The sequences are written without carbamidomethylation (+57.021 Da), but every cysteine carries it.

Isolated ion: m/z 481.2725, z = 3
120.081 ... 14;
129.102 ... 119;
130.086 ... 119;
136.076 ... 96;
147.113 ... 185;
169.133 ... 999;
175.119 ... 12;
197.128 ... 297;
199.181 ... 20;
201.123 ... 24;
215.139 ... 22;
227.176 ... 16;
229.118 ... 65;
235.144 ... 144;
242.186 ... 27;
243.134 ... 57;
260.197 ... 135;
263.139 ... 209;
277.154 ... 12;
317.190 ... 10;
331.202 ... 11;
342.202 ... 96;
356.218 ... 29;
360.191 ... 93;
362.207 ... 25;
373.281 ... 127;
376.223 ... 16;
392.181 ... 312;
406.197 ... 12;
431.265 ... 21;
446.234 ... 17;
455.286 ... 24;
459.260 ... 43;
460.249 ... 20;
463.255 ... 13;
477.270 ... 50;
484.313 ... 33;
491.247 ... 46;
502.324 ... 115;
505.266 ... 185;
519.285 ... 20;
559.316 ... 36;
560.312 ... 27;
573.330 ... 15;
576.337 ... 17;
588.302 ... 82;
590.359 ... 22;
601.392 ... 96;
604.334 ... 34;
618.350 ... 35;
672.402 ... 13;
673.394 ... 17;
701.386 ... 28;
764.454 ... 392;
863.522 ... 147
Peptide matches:
* VASNGLDIILEAAR [85%]
* LLENIDNQEILK [10%]
More than one peptide fits the precursor and some of the fragments.
Modified residues: none; Calculated mass: 1440.7936 Da; Precursor error: +1.4 ppm; Protein match: 3-hydroxy-3-methylglutaryl coenzyme A reductase (NCU00712, Q7SET4); Species: Neurospora crassa; Measured neutral mass: 1440.796 Da
Explained peaks for the first candidate: 175.12 y1; 317.19 y3; 446.23 y4; 559.32 y5; 672.40 y6

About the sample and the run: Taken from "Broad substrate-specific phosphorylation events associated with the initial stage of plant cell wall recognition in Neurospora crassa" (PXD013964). The sample material stems from Neurospora crassa. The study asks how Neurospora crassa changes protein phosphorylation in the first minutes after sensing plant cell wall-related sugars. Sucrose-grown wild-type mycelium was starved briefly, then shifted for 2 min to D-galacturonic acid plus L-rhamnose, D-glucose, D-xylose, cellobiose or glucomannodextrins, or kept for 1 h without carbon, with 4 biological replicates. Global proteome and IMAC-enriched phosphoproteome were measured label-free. Enzymatic digestion was performed using trypsin. For these measurements the instrument was Q Exactive.